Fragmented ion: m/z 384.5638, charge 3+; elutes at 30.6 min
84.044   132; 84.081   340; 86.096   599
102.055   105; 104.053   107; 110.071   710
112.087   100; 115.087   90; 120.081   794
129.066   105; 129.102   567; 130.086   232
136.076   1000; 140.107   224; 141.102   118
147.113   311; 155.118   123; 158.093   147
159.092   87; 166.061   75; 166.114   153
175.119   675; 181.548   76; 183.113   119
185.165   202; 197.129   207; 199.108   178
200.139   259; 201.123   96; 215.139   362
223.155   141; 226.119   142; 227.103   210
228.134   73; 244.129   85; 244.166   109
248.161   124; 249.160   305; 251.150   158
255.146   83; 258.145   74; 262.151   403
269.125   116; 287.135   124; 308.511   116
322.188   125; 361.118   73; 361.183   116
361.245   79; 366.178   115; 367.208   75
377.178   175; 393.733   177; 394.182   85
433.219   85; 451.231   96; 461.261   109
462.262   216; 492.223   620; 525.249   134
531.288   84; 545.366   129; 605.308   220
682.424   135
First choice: VLEQHK[+56.0262]LTK
Match confidence: 0.75
Not ruled out: -
Precursor neutral mass: 1150.670 Da
Fragment ions: 84.044 [imm. E-H2O], 84.081 [imm. K-NH3], 86.096 [imm. L/I], 102.055 [imm. E], 110.071 [imm. H], 129.102 [y1-H2O], 130.086 [y1-NH3], 147.113 [y1], 185.165 [a2], 248.161 [y2], 361.245 [y3], 461.261 [y7-H2O 2+], 545.366 [y4], 682.424 [y5]

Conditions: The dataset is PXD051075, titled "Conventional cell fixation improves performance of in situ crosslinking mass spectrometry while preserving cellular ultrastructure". The study's record names Escherichia coli and Homo sapiens. Digestion enzyme: trypsin. Instrument: Orbitrap Eclipse (fragmentation by HCD).